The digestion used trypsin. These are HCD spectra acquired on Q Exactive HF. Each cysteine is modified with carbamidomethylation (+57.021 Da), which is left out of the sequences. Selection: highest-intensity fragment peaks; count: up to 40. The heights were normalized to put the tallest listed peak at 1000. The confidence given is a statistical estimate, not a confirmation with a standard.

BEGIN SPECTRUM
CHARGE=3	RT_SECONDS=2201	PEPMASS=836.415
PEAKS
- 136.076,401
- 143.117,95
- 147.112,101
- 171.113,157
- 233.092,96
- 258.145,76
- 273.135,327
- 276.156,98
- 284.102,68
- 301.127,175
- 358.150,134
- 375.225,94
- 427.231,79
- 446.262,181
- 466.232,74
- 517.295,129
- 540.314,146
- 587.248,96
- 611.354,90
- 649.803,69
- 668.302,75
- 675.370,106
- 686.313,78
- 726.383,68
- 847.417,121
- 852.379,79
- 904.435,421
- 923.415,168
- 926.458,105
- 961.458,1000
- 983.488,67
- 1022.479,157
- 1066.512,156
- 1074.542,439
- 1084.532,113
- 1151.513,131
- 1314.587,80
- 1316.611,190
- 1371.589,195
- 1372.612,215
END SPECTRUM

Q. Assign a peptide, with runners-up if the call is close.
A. AVGQALADAEGTYSVIGGGDSAAAVEK
Certainty: 0.99

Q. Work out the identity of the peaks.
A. 147.112 y1 | 276.156 y2 | 375.225 y3 | 446.262 y4 | 517.295 y5 | 675.370 y7 | 847.417 y9 | 904.435 y10 | 961.458 y11 | 1074.542 y12 | 171.113 b2 | 427.231 b5 | 540.314 b6 | 611.354 b7 | 726.383 b8 | 926.458 b10 | 983.488 b11 | 1084.532 b12 | 258.145 y2-18 | 1066.512 b12-18 | 1316.611 b14-18 | 143.117 a2 | 136.076 imm. Y